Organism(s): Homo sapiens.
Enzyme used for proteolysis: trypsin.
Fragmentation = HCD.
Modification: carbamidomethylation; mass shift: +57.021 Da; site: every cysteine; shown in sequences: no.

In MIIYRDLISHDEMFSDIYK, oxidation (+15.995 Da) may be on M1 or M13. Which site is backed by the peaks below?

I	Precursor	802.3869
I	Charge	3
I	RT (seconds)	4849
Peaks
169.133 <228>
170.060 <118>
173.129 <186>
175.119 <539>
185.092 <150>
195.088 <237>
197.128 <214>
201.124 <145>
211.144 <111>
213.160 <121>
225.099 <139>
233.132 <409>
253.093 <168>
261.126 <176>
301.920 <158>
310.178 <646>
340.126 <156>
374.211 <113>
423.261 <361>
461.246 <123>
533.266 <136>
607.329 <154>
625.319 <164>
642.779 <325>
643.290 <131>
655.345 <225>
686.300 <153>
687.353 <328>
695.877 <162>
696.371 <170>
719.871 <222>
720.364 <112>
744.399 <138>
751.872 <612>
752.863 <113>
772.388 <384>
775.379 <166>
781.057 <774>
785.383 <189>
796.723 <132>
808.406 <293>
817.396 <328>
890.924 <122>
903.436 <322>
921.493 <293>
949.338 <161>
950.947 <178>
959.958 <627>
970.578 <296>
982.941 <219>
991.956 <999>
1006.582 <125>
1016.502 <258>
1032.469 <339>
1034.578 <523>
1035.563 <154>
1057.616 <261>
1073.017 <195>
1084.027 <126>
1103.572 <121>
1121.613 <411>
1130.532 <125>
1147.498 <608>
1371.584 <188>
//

Supporting ion data: b12(2+) at 751.872, b8 at 1034.578 and y9 at 1147.498. Fit: M1, not M13. Assigned site M1: M(ox)IIYRDLISHDEMFSDIYK.

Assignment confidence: very high
Annotated peaks: 991.96 = b16(2+), 781.06 = p-CH4SO(3+), 310.18 = y2, 751.87 = b12(2+), 1147.50 = y9, 1034.58 = b8, 1121.61 = b9, 233.13 = a2, 772.39 = y6, 423.26 = y3, 1032.47 = y8, 817.40 = b13(2+), 687.35 = b11(2+), 642.78 = y10(2+), 903.44 = y7, 970.58 = b8-CH4SO, 808.41 = b6, 921.49 = b7, 982.94 = b16-H2O(2+), 197.13 = b2-CH4SO, 1073.02 = y17(2+), 1371.58 = y11, 173.13 = internal IS-CO, 261.13 = b2, 253.09 = internal HD, 625.32 = y5, 340.13 = internal SHD, 686.30 = y11(2+), 201.12 = internal IS, 225.10 = internal SH, 796.72 = p-NH3(3+), 1006.58 = a8, 461.25 = b7(2+), 890.92 = b14(2+), 1103.57 = b9-H2O, 374.21 = b3